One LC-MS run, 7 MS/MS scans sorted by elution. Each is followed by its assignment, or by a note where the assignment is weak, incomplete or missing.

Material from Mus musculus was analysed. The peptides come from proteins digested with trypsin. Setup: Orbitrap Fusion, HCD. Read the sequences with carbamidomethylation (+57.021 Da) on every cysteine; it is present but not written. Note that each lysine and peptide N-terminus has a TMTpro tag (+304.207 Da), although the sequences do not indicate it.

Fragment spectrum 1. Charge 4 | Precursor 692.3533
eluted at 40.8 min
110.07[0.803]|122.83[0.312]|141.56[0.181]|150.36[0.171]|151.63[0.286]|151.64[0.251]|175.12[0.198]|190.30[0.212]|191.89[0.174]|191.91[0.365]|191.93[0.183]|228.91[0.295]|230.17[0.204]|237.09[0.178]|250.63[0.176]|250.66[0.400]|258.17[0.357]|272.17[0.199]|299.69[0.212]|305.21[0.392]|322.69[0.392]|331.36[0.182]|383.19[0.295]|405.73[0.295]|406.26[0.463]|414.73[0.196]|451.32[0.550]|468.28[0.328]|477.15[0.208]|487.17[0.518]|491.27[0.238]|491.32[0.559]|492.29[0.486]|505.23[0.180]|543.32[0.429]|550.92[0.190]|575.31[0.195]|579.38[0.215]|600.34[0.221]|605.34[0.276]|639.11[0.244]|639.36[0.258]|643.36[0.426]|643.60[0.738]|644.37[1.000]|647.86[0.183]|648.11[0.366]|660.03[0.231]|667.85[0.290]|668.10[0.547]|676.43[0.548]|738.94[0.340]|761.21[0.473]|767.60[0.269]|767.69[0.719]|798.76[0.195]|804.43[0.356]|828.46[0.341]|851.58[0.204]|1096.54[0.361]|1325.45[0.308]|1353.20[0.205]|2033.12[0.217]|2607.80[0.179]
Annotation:
- y1, 451.32
- y2, 579.38
- y3, 676.43
- b1, 406.26
- b2, 543.32
- b2 2+, 272.17
- b3, 644.37
- b3 2+, 322.69
- b5, 828.46
- b5 2+, 414.73
- b5-H2O 2+, 405.73
- Imm-H, 110.07
- cleaved tag, 305.21
Proposed peptides: {"THTPSPTS(ph)PKSNS(ph)PQK": "uncertain", "THTPSPTSPKS(ph)NS(ph)PQK": "outside chance", "THTPSPTS(ph)PKS(ph)NSPQK": "outside chance", "THTPSPT(ph)S(ph)PKSNSPQK": "outside chance"}
Measured neutral mass: 2765.384 Da

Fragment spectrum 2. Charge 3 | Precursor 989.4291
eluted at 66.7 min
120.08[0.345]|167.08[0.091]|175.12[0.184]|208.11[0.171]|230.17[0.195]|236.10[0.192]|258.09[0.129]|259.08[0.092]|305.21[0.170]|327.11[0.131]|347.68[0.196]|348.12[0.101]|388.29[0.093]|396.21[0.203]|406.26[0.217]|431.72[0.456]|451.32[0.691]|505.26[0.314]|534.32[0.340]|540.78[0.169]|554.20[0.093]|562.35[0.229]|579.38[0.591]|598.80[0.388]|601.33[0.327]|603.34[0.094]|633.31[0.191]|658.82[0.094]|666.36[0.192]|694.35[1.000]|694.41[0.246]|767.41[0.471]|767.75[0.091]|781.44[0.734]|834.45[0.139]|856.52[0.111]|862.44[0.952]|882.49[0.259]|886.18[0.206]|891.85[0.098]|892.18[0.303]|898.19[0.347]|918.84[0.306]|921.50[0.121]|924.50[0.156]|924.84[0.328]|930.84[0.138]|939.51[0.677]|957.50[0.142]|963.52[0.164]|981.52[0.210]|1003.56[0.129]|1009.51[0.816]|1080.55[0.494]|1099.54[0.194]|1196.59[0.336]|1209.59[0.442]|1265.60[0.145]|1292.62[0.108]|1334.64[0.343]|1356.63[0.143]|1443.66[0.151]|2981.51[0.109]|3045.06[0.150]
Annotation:
- y1, 451.32
- y2, 579.38
- y3, 694.41
- y4, 781.44
- y5, 882.49
- y6, 939.51
- y7, 1099.54
- y8, 1196.59
- y8 2+, 598.80
- b1, 406.26
- b2, 534.32
- b3, 694.35
- b5, 862.44
- b6, 1009.51
- b7, 1080.55
- b8, 1209.59
- b9, 1356.63
- b10, 1443.66
- y2-NH3, 562.35
- y6-H2O, 921.50
- y9-H3PO4, 1265.60
- y9-H3PO4 2+, 633.31
- b9-CH4SO, 1292.62
- a3, 666.36
- a5, 834.45
- a6, 981.52
- CP internal, 258.09
- AEM(ox) internal, 348.12
- Imm-F, 120.08
- cleaved tag, 305.21
Proposed peptides: {"TQCPAFAEM(ox)SCS(ph)PCGTSDQK": "secure"}
Modified residues: oxidation on M9 and phosphorylation on S12
Intensity explained: 62%
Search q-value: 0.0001
Measured neutral mass: 2965.265 Da

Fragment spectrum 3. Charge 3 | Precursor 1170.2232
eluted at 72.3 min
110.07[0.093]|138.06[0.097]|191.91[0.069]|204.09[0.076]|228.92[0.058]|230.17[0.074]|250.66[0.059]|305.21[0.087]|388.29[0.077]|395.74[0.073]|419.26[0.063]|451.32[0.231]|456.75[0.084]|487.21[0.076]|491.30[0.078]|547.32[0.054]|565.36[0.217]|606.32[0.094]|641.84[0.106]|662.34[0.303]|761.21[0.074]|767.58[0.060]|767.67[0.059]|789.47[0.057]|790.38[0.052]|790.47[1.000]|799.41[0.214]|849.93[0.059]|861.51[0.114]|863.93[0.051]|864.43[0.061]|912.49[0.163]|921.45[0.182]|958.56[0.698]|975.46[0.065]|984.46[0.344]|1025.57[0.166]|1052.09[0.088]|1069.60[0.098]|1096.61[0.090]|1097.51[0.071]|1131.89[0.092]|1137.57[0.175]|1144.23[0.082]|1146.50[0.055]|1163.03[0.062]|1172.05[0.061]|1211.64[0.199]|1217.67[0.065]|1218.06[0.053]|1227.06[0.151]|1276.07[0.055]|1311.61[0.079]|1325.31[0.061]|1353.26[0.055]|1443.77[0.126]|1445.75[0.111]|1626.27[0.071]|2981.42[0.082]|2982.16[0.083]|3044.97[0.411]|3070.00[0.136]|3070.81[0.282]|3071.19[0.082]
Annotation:
- y1, 451.32
- y2, 565.36
- y4, 790.47
- y4 2+, 395.74
- y5, 861.51
- y6, 958.56
- y8, 1217.67
- y10, 1443.77
- b1, 419.26
- b3, 547.32
- b4, 662.34
- b5, 799.41
- b6, 912.49
- b6 2+, 456.75
- b7, 1025.57
- b8, 1096.61
- b9, 1211.64
- b9 2+, 606.32
- b10 2+, 641.84
- b11, 1445.75
- b14 2+, 863.93
- b15 2+, 921.45
- b19 2+, 1146.50
- y7-NH3, 1069.60
- b17-H3PO4 2+, 984.46
- b19-H3PO4 2+, 1097.51
- b20-H3PO4 2+, 1163.03
- b21-H3PO4 2+, 1227.06
- precursor-H3PO4 3+, 1137.57
- Imm-H, 110.07
- cleaved tag, 305.21
- b14 2+ M+1, 864.43
Proposed peptides: {"NGADHLLADAYSGHDGS(ph)PEMQPAPQNK": "secure"}
Modified residues: phosphorylation on S17
Intensity explained: 66%
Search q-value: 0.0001
Measured neutral mass: 3507.648 Da

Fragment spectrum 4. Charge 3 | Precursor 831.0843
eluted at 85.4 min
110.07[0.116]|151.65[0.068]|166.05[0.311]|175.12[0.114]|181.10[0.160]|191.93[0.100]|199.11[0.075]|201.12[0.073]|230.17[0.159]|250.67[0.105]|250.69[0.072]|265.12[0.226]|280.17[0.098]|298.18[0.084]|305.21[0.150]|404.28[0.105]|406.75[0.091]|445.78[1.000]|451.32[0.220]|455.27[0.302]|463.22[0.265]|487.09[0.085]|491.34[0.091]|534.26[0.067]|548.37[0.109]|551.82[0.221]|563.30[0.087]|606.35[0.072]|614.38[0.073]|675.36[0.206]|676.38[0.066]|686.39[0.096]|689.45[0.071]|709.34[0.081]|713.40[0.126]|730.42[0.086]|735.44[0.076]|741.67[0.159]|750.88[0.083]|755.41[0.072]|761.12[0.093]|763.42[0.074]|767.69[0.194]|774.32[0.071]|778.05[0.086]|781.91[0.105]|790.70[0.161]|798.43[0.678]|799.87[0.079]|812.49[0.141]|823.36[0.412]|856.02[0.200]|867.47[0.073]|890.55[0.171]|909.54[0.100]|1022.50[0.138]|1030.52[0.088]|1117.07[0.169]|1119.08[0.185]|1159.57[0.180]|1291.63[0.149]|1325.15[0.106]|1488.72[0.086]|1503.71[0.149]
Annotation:
- y1, 175.12
- y4, 890.55
- y4 2+, 445.78
- y6 2+, 551.82
- b2, 563.30
- b3, 676.38
- b4, 763.42
- b7, 1022.50
- y9-H3PO4 2+, 686.39
- b10-H3PO4, 1291.63
- b12-H3PO4, 1503.71
- precursor-H3PO4 3+, 798.43
- cleaved tag, 305.21
Proposed peptides: {"EELSSGDSLS(ph)PDPWKR": "favoured", "EELSSGDS(ph)LSPDPWKR": "outside chance"}
Measured neutral mass: 2490.231 Da

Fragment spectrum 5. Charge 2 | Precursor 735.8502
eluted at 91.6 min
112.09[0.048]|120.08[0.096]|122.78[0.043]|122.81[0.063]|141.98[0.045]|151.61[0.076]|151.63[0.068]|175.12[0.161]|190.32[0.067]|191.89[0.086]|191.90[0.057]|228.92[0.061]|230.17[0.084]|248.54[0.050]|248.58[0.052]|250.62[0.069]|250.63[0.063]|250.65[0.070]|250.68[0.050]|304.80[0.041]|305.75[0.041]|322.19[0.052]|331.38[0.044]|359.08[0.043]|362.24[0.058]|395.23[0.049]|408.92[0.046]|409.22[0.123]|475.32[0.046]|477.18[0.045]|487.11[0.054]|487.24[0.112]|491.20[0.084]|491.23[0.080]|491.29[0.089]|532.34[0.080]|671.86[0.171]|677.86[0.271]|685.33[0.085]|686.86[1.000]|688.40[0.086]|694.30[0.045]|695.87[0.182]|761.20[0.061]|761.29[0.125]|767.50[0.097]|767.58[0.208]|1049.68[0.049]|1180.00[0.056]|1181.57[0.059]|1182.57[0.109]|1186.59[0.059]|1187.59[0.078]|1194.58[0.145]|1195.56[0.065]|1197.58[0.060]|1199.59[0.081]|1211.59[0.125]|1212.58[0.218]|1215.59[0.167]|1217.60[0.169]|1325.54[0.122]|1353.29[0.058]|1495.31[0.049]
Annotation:
- y1, 175.12
- y2, 322.19
- y3, 409.22
- y5, 685.33
- b1, 362.24
- b2, 475.32
- b3, 532.34
- b5-H3PO4, 688.40
- precursor-H3PO4 2+, 686.86
- Imm-R-NH3, 112.09
- Imm-F, 120.08
Proposed peptides: {"GIGSS(ph)FESFR": "uncertain", "GIGS(ph)SFESFR": "uncertain"}
Measured neutral mass: 1469.686 Da

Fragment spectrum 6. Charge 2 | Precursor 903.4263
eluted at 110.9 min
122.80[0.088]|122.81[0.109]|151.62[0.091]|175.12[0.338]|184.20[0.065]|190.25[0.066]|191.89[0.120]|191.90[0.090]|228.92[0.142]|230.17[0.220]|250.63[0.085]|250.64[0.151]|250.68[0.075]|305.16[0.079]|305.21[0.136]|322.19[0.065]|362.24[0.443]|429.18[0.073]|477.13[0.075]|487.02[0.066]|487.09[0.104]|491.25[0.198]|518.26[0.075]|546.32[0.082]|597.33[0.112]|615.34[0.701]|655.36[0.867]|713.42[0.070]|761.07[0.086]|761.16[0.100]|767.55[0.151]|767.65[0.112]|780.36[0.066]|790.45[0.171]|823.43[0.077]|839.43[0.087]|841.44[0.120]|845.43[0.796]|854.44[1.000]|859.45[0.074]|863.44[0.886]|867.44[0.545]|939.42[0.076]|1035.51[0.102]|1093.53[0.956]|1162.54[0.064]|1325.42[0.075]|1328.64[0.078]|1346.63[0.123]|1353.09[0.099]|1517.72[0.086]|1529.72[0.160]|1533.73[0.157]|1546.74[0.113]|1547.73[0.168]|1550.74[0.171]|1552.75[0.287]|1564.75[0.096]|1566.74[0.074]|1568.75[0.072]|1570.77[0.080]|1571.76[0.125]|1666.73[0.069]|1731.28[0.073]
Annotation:
- y1, 175.12
- y2, 322.19
- y5, 655.36
- y7, 867.44
- y9, 1093.53
- b1, 362.24
- b3, 546.32
- b6, 939.42
- y2-NH3, 305.16
- y12-H3PO4, 1346.63
- b4-H3PO4, 615.34
- b6-H3PO4, 841.44
- precursor-H3PO4 2+, 854.44
- cleaved tag, 305.21
Proposed peptides: {"GPSS(ph)PEPDFSVFR": "secure"}
Modified residues: phosphorylation on S4
Intensity explained: 45%
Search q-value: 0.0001
Measured neutral mass: 1804.838 Da

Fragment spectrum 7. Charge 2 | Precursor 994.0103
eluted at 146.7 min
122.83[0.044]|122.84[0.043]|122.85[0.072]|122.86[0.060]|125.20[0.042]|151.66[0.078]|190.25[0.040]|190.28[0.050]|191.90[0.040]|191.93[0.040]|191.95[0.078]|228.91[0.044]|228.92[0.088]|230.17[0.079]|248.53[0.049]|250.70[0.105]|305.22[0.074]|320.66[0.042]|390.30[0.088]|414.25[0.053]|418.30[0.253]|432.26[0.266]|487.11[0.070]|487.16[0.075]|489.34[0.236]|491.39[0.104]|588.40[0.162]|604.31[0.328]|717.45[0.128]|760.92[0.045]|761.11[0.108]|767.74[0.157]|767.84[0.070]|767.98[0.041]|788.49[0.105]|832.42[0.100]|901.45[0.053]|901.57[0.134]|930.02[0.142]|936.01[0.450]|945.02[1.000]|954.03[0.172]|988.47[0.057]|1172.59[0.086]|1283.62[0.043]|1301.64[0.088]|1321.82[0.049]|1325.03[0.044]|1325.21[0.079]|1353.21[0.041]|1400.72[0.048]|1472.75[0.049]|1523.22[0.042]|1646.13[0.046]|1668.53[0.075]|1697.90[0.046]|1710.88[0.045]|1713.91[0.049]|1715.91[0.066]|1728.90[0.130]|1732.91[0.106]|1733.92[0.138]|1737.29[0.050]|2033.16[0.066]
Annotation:
- y4, 432.26
- y6, 604.31
- y8, 832.42
- b1, 418.30
- b2, 489.34
- b3, 588.40
- b4, 717.45
- b5, 788.49
- b6, 901.57
- y4-H2O, 414.25
- y9-H3PO4, 901.45
- y10-H3PO4, 988.47
- y12-H3PO4, 1172.59
- y13-H3PO4, 1301.64
- a1, 390.30
- precursor-H3PO4 2+, 945.02
- cleaved tag, 305.22
Proposed peptides: {"LAVEALSS(ph)LDGDLSGR": "probable", "LAVEALS(ph)SLDGDLSGR": "outside chance"}
Modified residues: phosphorylation on S8
Intensity explained: 47%
Measured neutral mass: 1986.006 Da